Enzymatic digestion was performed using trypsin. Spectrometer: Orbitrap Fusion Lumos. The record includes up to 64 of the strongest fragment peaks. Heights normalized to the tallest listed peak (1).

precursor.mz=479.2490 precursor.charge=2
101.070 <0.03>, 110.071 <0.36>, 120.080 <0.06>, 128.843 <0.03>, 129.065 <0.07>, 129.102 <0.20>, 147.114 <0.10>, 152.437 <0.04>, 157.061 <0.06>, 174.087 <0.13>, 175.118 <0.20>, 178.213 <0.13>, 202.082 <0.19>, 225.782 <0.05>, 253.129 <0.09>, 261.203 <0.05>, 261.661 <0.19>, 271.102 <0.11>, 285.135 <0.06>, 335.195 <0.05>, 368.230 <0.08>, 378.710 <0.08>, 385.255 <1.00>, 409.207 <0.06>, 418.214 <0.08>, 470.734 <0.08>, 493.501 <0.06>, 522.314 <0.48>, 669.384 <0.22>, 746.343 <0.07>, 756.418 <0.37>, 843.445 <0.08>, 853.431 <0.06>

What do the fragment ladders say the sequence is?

The uncharged mass of the precursor at m/z 479.2490 (2+) is 956.483 Da.

y ions, from the C-terminus, starting at water plus a proton (19.018):
y1 175.118: +156.100 = R
y3 385.255: +210.137 = a gap that could be L/I + P
y4 522.314: +137.059 = H
y5 669.384: +147.070 = F
y6 756.418: +87.034 = S
y7 843.445: +87.027 = S
Subtracting the last y ion from MH+: 114.05 = N

Combined: NSSFH[210.137]R. These steps give only the mass of each gap.

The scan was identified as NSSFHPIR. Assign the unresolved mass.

The gap of 210.137 is PI, calculated 210.137.
Calculated mass 956.483 Da; observed 956.483 Da.

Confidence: 0.99
What each peak is: 175.118 -> y1 | 385.255 -> y3 | 522.314 -> y4 | 261.661 -> y4^2+ | 669.384 -> y5 | 335.195 -> y5^2+ | 756.418 -> y6 | 378.710 -> y6^2+ | 843.445 -> y7 | 202.082 -> b2 | 368.230 -> y3-NH3 | 271.102 -> b3-H2O | 174.087 -> a2 | 470.734 -> p-NH3^2+ | 285.135 -> int(FH) | 110.071 -> immonium H | 120.080 -> immonium F